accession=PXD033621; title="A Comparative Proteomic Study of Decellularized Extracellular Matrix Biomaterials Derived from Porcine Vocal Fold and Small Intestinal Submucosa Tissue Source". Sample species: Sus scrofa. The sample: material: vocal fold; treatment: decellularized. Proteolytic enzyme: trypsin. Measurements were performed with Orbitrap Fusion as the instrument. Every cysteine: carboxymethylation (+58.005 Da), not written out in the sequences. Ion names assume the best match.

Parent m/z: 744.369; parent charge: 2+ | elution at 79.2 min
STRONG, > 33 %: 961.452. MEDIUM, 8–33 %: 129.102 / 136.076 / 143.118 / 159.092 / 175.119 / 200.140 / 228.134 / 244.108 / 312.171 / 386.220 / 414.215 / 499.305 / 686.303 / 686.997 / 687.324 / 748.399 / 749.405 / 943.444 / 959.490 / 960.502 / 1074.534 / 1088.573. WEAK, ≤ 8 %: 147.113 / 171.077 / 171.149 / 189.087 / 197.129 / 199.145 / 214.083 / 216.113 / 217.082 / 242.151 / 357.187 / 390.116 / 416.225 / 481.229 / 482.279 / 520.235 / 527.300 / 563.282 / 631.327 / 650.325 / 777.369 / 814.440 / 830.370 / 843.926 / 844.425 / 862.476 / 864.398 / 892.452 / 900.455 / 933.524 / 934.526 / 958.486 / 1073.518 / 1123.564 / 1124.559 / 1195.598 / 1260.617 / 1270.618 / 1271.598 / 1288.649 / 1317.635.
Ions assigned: y1+ +K at 147.113; y7+ at 777.369; y8+ +S at 864.398; y9+ +P at 961.452; y9++ at 481.229; y10+ +L at 1074.534; y11+ +W at 1260.617; y12+ +G at 1317.635; b3+ +GIG at 228.134; b4+ +W at 414.215; b5+ +L at 527.300; y1-H2O+ at 129.102; y9-H2O+ at 943.444; a2+ at 143.118; a3+ at 200.140; a4+ at 386.220; a5+ at 499.305; internal-GW-CO at 216.113; internal-GW at 244.108; immonium W at 159.092
Putative IDs:
1. GIGWLPSGSLEDEK: high, 99%
Modifications: none | Chemical formula: C66H102N16O23 | Monoisotopic mass: 1486.7304 Da | Neutral mass: 1486.723 Da